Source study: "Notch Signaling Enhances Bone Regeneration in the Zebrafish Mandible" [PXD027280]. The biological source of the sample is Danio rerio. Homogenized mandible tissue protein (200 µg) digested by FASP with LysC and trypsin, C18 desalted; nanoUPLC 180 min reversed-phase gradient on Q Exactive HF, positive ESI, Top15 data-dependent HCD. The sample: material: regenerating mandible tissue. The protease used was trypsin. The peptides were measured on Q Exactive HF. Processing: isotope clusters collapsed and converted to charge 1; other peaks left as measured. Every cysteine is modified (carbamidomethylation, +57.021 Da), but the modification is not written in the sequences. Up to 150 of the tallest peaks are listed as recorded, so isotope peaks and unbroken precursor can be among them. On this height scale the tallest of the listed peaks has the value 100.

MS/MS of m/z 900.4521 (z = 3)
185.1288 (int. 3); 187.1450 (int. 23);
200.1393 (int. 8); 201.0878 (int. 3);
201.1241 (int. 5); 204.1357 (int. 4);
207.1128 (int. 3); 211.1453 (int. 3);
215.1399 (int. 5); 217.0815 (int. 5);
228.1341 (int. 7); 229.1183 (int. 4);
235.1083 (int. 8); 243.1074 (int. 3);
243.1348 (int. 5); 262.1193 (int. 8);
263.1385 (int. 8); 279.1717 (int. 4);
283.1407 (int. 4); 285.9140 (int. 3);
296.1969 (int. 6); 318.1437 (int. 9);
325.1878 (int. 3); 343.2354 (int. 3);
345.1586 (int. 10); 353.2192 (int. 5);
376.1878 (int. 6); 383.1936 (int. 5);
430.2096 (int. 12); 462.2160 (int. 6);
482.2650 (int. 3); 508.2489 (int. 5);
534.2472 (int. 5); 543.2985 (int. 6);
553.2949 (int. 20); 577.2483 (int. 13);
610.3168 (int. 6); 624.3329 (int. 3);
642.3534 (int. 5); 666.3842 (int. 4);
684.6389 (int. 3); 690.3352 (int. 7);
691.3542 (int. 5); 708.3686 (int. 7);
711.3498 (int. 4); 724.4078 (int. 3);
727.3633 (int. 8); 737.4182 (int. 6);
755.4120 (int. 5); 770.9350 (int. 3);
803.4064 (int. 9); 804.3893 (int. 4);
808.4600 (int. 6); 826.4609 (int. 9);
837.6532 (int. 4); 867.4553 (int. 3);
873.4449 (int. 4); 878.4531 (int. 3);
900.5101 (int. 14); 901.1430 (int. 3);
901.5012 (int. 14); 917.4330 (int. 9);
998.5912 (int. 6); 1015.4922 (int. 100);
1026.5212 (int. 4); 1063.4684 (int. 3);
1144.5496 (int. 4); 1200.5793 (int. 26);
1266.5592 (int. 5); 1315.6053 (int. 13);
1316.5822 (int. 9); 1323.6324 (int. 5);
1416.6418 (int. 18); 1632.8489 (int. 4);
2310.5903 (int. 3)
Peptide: EALSVALAALCALTDGQPDLLDEEGK (fairly confident, 90%)
Precursor error: -1.0 ppm
Bonds covered: 11 of 25
Species: Danio rerio
Neutral mass: 2698.334 Da
Residues whose order the peaks leave open: E1-A2, L3-A9, L10-L13, G16-Q17, P18-D19, G25-K26
What each peak is: 204.1357 y2, 462.2160 y4, 577.2483 y5, 690.3352 y6, 803.4064 y7, 1015.4922 y9, 508.2489 y9^2, 1200.5793 y11, 1315.6053 y12, 1416.6418 y13, 201.0878 b2, 826.4609 b9, 383.1936 b4-18, 482.2650 b5-18, 553.2949 b6-18, 666.3842 b7-18, 737.4182 b8-18, 808.4600 b9-18, 185.1288 internal AL, 187.1450 internal LT-28, 201.1241 internal LS, 215.1399 internal LT, 217.0815 internal TD, 229.1183 internal DL, 283.1407 internal GQP, 345.1586 internal ALC